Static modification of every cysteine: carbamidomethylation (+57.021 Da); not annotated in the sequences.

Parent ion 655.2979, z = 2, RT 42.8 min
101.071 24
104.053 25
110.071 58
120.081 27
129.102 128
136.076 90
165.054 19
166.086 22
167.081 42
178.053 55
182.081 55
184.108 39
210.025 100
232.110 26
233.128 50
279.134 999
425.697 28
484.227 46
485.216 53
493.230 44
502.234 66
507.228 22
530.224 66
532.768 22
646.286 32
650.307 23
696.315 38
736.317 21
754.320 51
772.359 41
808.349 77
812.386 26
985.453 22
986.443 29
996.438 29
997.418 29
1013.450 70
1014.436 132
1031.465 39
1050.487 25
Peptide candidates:
  QMKNPN[Deamidated]GPYPY (prob. 85%)
Mass error: +0.3 ppm
Order not shown by the fragments: Q1-M2, K3-N4, P5-Y9
Marked peaks: y1 182.081, y2 279.134, y7 808.349, y9 1050.487, b9 1031.465, b4-18 484.227, b4-17 485.216, b6-18 696.315, b7-17 754.320, b8-18^2+ 425.697, b9-18 1013.450, b9-17 1014.436, b9-18^2+ 507.228, a1 101.071, a2 232.110, prec-18^2+ 646.286, PN[Deamidated]GPY internal 530.224, imm M 104.053, imm Y 136.076

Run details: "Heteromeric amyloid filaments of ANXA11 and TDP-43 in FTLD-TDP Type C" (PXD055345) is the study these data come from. The sample under study is from Homo sapiens. Recorded for this sample: material: prefrontal cortex, sarkosyl-insoluble filament extract; clinical group: FTLD-TDP type C; extract: sarkosyl-insoluble, chymotrypsin digest; fraction: 2. The proteins were cleaved with chymotrypsin. Spectra were acquired by HCD fragmentation; the instrument was Q Exactive Plus.